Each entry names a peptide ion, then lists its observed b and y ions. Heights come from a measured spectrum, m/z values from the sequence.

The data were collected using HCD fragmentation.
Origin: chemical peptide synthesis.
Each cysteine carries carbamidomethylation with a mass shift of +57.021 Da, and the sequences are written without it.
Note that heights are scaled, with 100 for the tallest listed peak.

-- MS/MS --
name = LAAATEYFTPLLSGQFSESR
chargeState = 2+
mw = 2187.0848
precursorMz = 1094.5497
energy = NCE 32
1220.627(100%) [y11]
1468.743(40%) [y13]
1321.675(37%) [y12]
897.406(36%) [y8]
256.166(19%) [b3]
810.374(18%) [y7]
1631.806(16%) [y14]
557.293(15%) [b6]
262.151(15%) [y2]
185.128(13%) [b2]
1010.490(13%) [y9]
175.119(10%) [y1]
625.294(10%) [y5]
478.226(8%) [y4]
720.356(8%) [b7]

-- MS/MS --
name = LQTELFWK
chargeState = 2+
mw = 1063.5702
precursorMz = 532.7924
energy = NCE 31
823.435(100%) [y6]
333.192(46%) [y2]
242.150(41%) [b2]
480.261(28%) [y3]
593.345(19%) [y4]
722.387(13%) [y5]
951.493(12%) [y7]
147.113(11%) [y1]
343.198(4%) [b3]
472.240(2%) [b4]
476.250(1%) [y7²⁺]
918.472(1%) [b7]
732.393(1%) [b6]

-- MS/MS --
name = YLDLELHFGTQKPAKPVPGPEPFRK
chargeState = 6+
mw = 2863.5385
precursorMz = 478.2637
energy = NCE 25
464.256(100%) [y8²⁺]
547.335(38%) [y4]
274.171(28%) [y4²⁺]
473.942(23%) [y13³⁺]
277.155(20%) [b2]
309.840(19%) [y8³⁺]
387.219(15%) [y6²⁺]
710.409(10%) [y13²⁺]
415.730(7%) [y7²⁺]
661.039(6%) [y18³⁺]
562.317(6%) [y10²⁺]
392.182(6%) [b3]
559.326(5%) [y15³⁺]
593.009(5%) [y16³⁺]
450.282(4%) [y3]
830.452(4%) [y7]
676.378(4%) [y5]
773.430(4%) [y6]
375.213(3%) [y10³⁺]
612.016(3%) [y17³⁺]
927.505(3%) [y8]
787.434(2%) [y21³⁺]
744.420(2%) [y20³⁺]
581.314(2%) [b15³⁺]
706.725(2%) [y19³⁺]
516.640(2%) [y14³⁺]
513.790(2%) [y9²⁺]
505.266(2%) [b4]
147.113(1%) [y1]
698.046(1%) [b19³⁺]
303.214(1%) [y2]
442.729(1%) [b7²⁺]

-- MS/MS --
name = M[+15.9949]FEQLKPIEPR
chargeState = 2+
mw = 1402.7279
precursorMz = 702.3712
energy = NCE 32
272.172(100%) [y2]
611.351(100%) [y5]
739.446(29%) [y6]
295.111(26%) [b2]
424.154(20%) [b3]
175.119(15%) [y1]
852.530(15%) [y7]
552.212(12%) [b4]
980.589(8%) [y8]
665.296(7%) [b5]
1109.631(7%) [y9]
401.214(6%) [y3]
555.319(3%) [y9²⁺]

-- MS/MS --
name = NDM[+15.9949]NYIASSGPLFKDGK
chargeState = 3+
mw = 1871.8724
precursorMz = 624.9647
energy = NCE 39
594.325(100%) [y5]
204.134(84%) [y2]
447.256(78%) [y4]
319.161(74%) [y3]
654.219(61%) [b5]
1106.584(57%) [y11]
804.461(52%) [y7]
861.483(51%) [y8]
707.409(40%) [y6]
1035.547(40%) [y10]
377.113(38%) [b3]
147.113(38%) [y1]
491.155(33%) [b4]
948.515(32%) [y9]
402.734(31%) [y7²⁺]
230.077(28%) [b2]
431.245(24%) [y8²⁺]
518.277(23%) [y10²⁺]
553.796(23%) [y11²⁺]
474.761(10%) [y9²⁺]
610.338(8%) [y12²⁺]
1219.668(8%) [y12]
767.303(5%) [b6]
354.208(3%) [y6²⁺]

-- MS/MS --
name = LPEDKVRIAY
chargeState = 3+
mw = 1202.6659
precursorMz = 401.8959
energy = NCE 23
545.798(100%) [y9²⁺]
497.272(5%) [y8²⁺]
511.803(4%) [b9²⁺]
182.081(3%) [y1]
864.494(2%) [y7]
621.372(1%) [y5]
432.751(1%) [y7²⁺]
419.743(1%) [b7²⁺]
522.303(1%) [y4]
211.144(1%) [b2]
749.467(1%) [y6]
993.536(1%) [y8]
375.237(1%) [y6²⁺]
838.478(1%) [b7]
476.285(1%) [b8²⁺]
253.118(1%) [y2]

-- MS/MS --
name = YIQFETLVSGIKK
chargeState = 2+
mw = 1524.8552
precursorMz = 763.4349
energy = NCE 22
625.361(100%) [y11²⁺]
1121.656(60%) [y10]
405.213(42%) [b3]
1249.715(37%) [y11]
845.545(29%) [y8]
974.588(29%) [y9]
277.155(29%) [b2]
532.345(20%) [y5]
275.208(17%) [y2]
681.903(15%) [y12²⁺]
631.414(14%) [y6]
147.113(13%) [y1]
895.456(11%) [b7]
552.282(10%) [b4]
681.324(10%) [b5]
744.498(10%) [y7]
994.524(10%) [b8]
1251.662(8%) [b11]
445.313(8%) [y4]
782.372(5%) [b6]

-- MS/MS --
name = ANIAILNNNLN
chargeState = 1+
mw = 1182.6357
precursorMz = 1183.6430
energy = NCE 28
370.208(100%) [b4]
483.293(96%) [b5]
299.171(49%) [b3]
596.377(29%) [b6]
701.358(26%) [y6]
1051.589(18%) [b10]
938.505(16%) [b9]
710.420(13%) [b7]
824.462(13%) [b8]
588.274(12%) [y5]
186.087(11%) [b2]
814.442(9%) [y7]
885.479(4%) [y8]
474.231(3%) [y4]
360.188(2%) [y3]

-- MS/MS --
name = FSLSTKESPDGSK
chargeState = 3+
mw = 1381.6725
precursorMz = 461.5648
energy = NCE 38
147.113(100%) [y1]
291.166(100%) [y3]
503.246(94%) [y5]
719.321(91%) [y7]
590.278(91%) [y6]
518.251(54%) [y10²⁺]
847.416(41%) [y8]
235.108(39%) [b2]
424.211(34%) [y8²⁺]
234.145(33%) [y2]
1035.495(33%) [y10]
406.193(25%) [y4]
474.735(24%) [y9²⁺]
618.309(23%) [y12²⁺]
574.793(20%) [y11²⁺]
948.463(18%) [y9]
252.127(8%) [y5²⁺]

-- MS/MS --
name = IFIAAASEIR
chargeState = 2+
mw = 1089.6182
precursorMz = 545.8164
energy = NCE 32
717.389(100%) [y7]
261.160(89%) [b2]
830.473(83%) [y8]
646.352(56%) [y6]
575.315(28%) [y5]
288.203(15%) [y2]
504.278(13%) [y4]
977.541(13%) [y9]
374.244(11%) [b3]
175.119(6%) [y1]
445.281(3%) [b4]
417.246(2%) [y3]
516.318(1%) [b5]
415.740(1%) [y8²⁺]
359.198(1%) [y7²⁺]
323.680(1%) [y6²⁺]
587.355(1%) [b6]
489.274(1%) [y9²⁺]
803.430(1%) [b8]

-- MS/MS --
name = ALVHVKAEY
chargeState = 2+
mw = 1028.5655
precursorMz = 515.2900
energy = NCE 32
373.695(100%) [y6²⁺]
185.128(89%) [b2]
746.383(77%) [y6]
423.229(67%) [y7²⁺]
510.256(61%) [y4]
609.324(55%) [y5]
182.081(53%) [y1]
421.256(37%) [b4]
520.324(30%) [b5]
845.452(30%) [y7]
848.499(16%) [b8]
719.456(14%) [b7]
424.753(14%) [b8²⁺]
479.771(12%) [y8²⁺]
648.419(7%) [b6]
284.197(7%) [b3]
311.124(4%) [y2]
382.161(4%) [y3]
360.232(3%) [b7²⁺]

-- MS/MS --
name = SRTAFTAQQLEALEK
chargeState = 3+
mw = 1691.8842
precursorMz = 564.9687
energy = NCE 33
664.341(100%) [b6]
702.403(93%) [y6]
735.378(89%) [b7]
563.294(74%) [b5]
589.319(73%) [y5]
830.462(53%) [y7]
460.277(51%) [y4]
863.437(38%) [b8]
345.188(32%) [b3]
276.155(30%) [y2]
416.225(28%) [b4]
389.239(28%) [y3]
147.113(26%) [y1]
368.193(18%) [b7²⁺]
958.520(16%) [y8]
991.496(16%) [b9]
332.674(12%) [b6²⁺]
496.251(11%) [b9²⁺]
432.222(6%) [b8²⁺]
244.140(6%) [b2]
1029.557(6%) [y9]
552.793(3%) [b10²⁺]
351.705(3%) [y6²⁺]
479.764(2%) [y8²⁺]
617.315(1%) [b11²⁺]
709.375(1%) [b13²⁺]
1304.659(1%) [b12]
282.150(1%) [b5²⁺]
639.340(1%) [y11²⁺]
415.735(1%) [y7²⁺]

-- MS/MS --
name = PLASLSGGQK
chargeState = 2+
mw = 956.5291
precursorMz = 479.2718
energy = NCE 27
747.400(100%) [y8]
211.144(46%) [b2]
860.484(30%) [y9]
676.362(30%) [y7]
147.113(20%) [y1]
476.246(15%) [y5]
282.181(12%) [b3]
589.330(9%) [y6]
369.213(7%) [b4]

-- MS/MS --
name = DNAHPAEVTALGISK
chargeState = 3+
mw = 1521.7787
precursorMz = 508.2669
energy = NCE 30
735.306(100%) [b7]
689.419(95%) [y7]
404.250(79%) [y4]
517.334(73%) [y5]
588.372(65%) [y6]
834.374(43%) [b8]
147.113(40%) [y1]
234.145(34%) [y2]
438.173(25%) [b4]
468.215(15%) [b9²⁺]
647.362(12%) [y13²⁺]
788.488(12%) [y8]
1006.459(12%) [b10]
230.077(12%) [b2]
543.314(10%) [y11²⁺]
347.229(10%) [y3]
368.156(10%) [b7²⁺]
935.422(9%) [b9]
345.213(9%) [y7²⁺]
259.171(9%) [y5²⁺]
1085.620(7%) [y11]
606.263(7%) [b6]
301.114(4%) [b3]